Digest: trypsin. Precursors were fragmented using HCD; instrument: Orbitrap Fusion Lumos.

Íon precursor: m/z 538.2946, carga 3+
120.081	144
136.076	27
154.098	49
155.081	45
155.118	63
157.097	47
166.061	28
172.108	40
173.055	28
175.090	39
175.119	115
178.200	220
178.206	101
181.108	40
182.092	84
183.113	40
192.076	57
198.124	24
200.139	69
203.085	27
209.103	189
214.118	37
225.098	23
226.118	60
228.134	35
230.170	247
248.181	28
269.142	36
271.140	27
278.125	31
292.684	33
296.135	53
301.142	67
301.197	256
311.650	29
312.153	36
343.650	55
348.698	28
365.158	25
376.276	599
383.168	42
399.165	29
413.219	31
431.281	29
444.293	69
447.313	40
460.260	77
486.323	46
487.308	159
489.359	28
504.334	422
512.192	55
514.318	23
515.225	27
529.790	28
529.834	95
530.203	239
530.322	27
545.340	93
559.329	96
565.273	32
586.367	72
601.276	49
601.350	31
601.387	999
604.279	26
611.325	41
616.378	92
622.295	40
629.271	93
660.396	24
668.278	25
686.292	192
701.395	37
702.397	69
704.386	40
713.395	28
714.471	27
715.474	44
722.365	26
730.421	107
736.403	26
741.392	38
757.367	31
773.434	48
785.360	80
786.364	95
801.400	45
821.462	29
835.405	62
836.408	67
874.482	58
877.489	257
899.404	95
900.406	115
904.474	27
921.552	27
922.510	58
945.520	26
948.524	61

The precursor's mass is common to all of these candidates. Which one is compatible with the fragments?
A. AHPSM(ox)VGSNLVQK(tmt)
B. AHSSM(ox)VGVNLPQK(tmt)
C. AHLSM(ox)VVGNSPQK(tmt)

Option B. Matched b and y ions by option: 3 for A, 14 for B and 5 for C.

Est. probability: 99%
Annotated peaks:
157.097  int(VG)
181.108  a(2)+
198.124  int(PQ-CO)
200.139  int(NL-CO)
209.103  b(2)+
214.118  int(VN)
225.098  int(HS)
226.118  int(PQ)
228.134  int(NL)
230.170  intact tag
271.140  int(GVN)
278.125  b(3)-H2O+
292.684  y(3)-NH3++
296.135  b(3)+
301.197  y(3)++
343.650  b(7)++
365.158  b(4)-H2O+
376.276  y(1)+
383.168  b(4)+
486.323  y(2)-H2O+
487.308  y(2)-NH3+
504.334  y(2)+
512.192  b(5)-H2O+
530.203  b(5)+
565.273  b(6)-CH4SO+
601.276  a(6)+
601.387  y(3)+
622.295  b(7)-CH4SO+
629.271  b(6)+
668.278  b(7)-H2O+
686.292  b(7)+
714.471  y(4)+
757.367  a(8)+
785.360  b(8)+
835.405  b(9)-CH4SO+
899.404  b(9)+